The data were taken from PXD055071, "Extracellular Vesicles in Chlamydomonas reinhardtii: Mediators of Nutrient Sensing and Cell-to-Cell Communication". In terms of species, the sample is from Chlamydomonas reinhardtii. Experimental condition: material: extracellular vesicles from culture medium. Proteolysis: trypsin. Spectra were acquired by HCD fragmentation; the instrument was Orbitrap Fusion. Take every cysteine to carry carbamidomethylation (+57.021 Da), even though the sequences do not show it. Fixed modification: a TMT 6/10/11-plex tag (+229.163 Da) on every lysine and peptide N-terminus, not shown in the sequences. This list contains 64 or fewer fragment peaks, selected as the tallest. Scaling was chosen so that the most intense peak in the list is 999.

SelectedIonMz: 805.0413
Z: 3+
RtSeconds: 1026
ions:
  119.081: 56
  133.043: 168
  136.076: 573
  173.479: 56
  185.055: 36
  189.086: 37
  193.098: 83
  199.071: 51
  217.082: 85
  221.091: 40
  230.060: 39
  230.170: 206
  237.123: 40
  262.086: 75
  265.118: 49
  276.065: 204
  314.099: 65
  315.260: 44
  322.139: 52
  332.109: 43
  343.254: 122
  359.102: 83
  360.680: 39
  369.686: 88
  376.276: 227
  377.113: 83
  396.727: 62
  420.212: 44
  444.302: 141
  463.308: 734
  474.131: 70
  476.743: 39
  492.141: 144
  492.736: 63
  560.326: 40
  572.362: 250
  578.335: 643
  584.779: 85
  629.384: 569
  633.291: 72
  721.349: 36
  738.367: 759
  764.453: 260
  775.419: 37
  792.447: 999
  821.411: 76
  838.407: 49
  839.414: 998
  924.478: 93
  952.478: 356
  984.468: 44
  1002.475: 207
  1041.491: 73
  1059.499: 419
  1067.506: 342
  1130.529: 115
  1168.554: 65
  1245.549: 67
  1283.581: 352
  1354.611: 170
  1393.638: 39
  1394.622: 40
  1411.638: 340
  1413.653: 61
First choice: LTQGYCDTDAGYTCDSK, 0.99
Calculated monoisotopic mass: 2412.0979 Da; Cleavages seen: 16 of 16; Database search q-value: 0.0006; Source protein: ABC transporter domain-containing protein (CHLRE_14g618400v5, A0A2K3CXR7); Taxon: Chlamydomonas reinhardtii; Precursor neutral mass: 2412.102 Da; Residues the ladder does not order: none
Ions assigned: 376.28 y1, 463.31 y2, 578.34 y3, 738.37 y4, 369.69 y4²⁺, 839.41 y5, 420.21 y5²⁺, 1002.48 y6, 1059.50 y7, 1130.53 y8, 343.25 b1, 444.30 b2, 572.36 b3, 629.38 b4, 792.45 b5, 952.48 b6, 1067.51 b7, 1168.55 b8, 1283.58 b9, 1354.61 b10, 1411.64 b11, 560.33 y3-H2O, 360.68 y4-H2O²⁺, 821.41 y5-H2O, 984.47 y6-H2O, 492.74 y6-H2O²⁺, 1041.49 y7-H2O, 775.42 b5-NH3, 1393.64 b11-H2O, 1394.62 b11-NH3, 315.26 a1, 764.45 a5, 924.48 a6, 189.09 int DT-CO, 193.10 int GY-CO, 199.07 int DT-H2O, 217.08 int DT, 221.09 int GY, 237.12 int YT-CO, 262.09 int TC, 265.12 int YT, 276.07 int CD, 314.10 int DTD-H2O, 322.14 int GYT, 332.11 int DTD, 359.10 int CDT-H2O, 377.11 int CDT, 492.14 int CDTD, 133.04 imm(C(cam)), 136.08 imm(Y), 230.17 cleaved tag